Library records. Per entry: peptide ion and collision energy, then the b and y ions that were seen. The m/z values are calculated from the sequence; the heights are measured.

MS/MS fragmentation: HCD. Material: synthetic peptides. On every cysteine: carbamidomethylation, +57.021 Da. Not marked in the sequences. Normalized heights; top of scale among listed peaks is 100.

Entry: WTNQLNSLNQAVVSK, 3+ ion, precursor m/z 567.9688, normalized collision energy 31
(147.113,100)[y1] (234.145,58)[y2]
(288.134,35)[b2] (316.192,9)[y6^2+]
(333.213,59)[y3] (402.177,27)[b3]
(432.282,45)[y4] (503.319,55)[y5]
(530.236,30)[b4] (631.377,23)[y6]
(643.320,52)[b5] (650.865,4)[y12^2+]
(745.420,73)[y7] (844.395,46)[b7]
(858.504,16)[y8] (945.536,1)[y9]
(1172.663,2)[y11]

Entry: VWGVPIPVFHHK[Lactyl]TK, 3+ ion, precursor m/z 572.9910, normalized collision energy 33
(147.113,6)[y1] (248.160,6)[y2]
(286.155,24)[b2] (343.176,29)[b3]
(435.235,4)[y6^2+] (448.277,10)[y3]
(484.769,4)[y7^2+] (533.296,100)[y8^2+]
(585.336,14)[y4] (589.838,4)[y9^2+]
(638.364,21)[y10^2+] (687.898,1)[y11^2+]
(716.409,4)[y12^2+] (722.394,9)[y5]
(809.449,1)[y13^2+] (869.463,17)[y6]
(968.531,4)[y7] (1065.584,79)[y8]
(1178.668,3)[y9] (1275.721,9)[y10]

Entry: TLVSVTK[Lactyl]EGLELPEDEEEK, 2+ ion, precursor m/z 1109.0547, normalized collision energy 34
(147.113,6)[y1] (215.139,37)[b2]
(276.155,5)[y2] (314.207,10)[b3]
(401.239,7)[b4] (405.198,5)[y3]
(500.308,3)[b5] (534.241,12)[y4]
(649.268,11)[y5] (778.310,3)[y6]
(875.363,100)[y7] (988.447,28)[y8]
(1117.490,14)[y9] (1230.574,5)[y10]
(1287.595,24)[y11] (1416.638,14)[y12]
(1616.754,6)[y13] (1717.801,7)[y14]

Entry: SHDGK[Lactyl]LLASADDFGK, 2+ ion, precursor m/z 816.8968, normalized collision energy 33
(147.113,32)[y1] (204.134,40)[y2]
(225.098,100)[b2] (340.125,34)[b3]
(351.203,43)[y3] (397.147,13)[b4]
(412.219,7)[b7^2+] (462.227,12)[y9^2+]
(466.230,23)[y4] (581.257,15)[y5]
(597.263,57)[b5] (652.294,18)[y6]
(710.347,47)[b6] (739.326,39)[y7]
(773.381,13)[y14^2+] (810.363,48)[y8]
(823.431,34)[b7] (894.468,24)[b8]
(923.447,46)[y9] (981.500,6)[b9]
(1036.531,43)[y10] (1167.564,6)[b11]
(1236.647,9)[y11] (1282.591,14)[b12]
(1293.668,27)[y12] (1408.695,44)[y13]
(1429.659,6)[b13] (1486.681,4)[b14]

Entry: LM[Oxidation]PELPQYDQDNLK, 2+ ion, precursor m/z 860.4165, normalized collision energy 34
(147.113,31)[y1] (260.197,9)[y2]
(261.127,40)[b2] (374.240,6)[y3]
(487.222,10)[b4] (560.767,17)[y9^2+]
(617.325,33)[y5] (730.357,7)[y12^2+]
(732.352,10)[y6] (895.416,19)[y7]
(1103.508,7)[b9] (1120.527,100)[y9]
(1233.611,16)[y10] (1362.654,8)[y11]
(1459.706,39)[y12]

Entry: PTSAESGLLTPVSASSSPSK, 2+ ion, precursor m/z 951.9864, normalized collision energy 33
(147.113,10)[y1] (199.108,1)[b2]
(286.140,1)[b3] (357.177,61)[b4]
(486.219,1)[b5] (524.269,1)[y11^2+]
(573.251,2)[b6] (630.273,34)[b7]
(743.357,19)[b8] (856.441,6)[b9]
(957.489,2)[b10] (1047.532,100)[y11]
(1054.542,1)[b11] (1160.616,51)[y12]
(1273.700,18)[y13] (1546.796,21)[y16]

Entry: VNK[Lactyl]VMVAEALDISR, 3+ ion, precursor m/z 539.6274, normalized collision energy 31
(175.119,52)[y1] (214.119,17)[b2]
(245.635,1)[y4^2+] (257.155,7)[b4^2+]
(262.151,32)[y2] (302.177,10)[y5^2+]
(322.675,1)[b5^2+] (337.695,2)[y6^2+]
(375.235,58)[y3] (402.217,1)[y7^2+]
(407.728,10)[b7^2+] (414.235,47)[b3]
(472.250,10)[b8^2+] (487.269,1)[y9^2+]
(490.262,100)[y4] (507.768,3)[b9^2+]
(513.303,38)[b4] (603.346,65)[y5]
(644.344,45)[b5] (674.383,67)[y6]
(702.382,1)[y12^2+] (721.882,2)[b13^2+]
(743.412,35)[b6] (803.426,29)[y7]
(814.449,30)[b7] (874.463,22)[y8]
(973.531,3)[y9] (1014.529,4)[b9]
(1203.640,1)[y11]